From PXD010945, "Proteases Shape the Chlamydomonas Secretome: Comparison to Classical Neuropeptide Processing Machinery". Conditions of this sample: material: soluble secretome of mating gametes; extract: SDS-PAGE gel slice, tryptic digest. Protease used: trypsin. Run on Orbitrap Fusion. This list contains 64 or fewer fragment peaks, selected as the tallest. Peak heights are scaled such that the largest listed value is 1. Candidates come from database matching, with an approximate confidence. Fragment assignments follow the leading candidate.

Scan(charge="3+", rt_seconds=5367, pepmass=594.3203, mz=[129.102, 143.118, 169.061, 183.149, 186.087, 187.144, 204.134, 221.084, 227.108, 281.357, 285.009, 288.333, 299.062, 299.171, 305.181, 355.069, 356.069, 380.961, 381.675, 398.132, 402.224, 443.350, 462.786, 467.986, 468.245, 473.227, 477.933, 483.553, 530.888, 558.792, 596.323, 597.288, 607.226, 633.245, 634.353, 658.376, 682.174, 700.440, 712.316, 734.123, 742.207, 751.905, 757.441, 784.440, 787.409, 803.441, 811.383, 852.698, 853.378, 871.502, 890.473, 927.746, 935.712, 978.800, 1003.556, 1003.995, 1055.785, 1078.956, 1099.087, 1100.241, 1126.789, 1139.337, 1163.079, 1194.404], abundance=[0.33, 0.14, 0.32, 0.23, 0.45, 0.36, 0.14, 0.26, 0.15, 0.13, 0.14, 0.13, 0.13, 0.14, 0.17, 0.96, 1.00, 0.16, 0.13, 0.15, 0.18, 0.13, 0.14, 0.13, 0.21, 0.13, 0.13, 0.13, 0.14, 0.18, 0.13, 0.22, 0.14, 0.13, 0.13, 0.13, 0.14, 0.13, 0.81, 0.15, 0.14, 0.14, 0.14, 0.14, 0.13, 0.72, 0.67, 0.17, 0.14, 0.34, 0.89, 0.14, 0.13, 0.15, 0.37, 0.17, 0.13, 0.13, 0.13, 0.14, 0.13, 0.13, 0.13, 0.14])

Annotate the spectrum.
204.134 (y2 +GK), 305.181 (y3 +T), 468.245 (y4 +Y), 597.288 (y5 +E), 712.316 (y6 +D), 811.383 (y7 +V), 700.440 (b6), 871.502 (b8 +NG), 129.102 (y1-H2O), 187.144 (a2)

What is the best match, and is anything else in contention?
- TLKPIFNGVVDEYTGK - 99%
Probable co-eluting peptide: GQISPLGDFVR, 2+, precursor 594.82. Ions: 186.087 (b2), 299.171 (b3), 803.441 (y7), 890.473 (y8), 1003.556 (y9)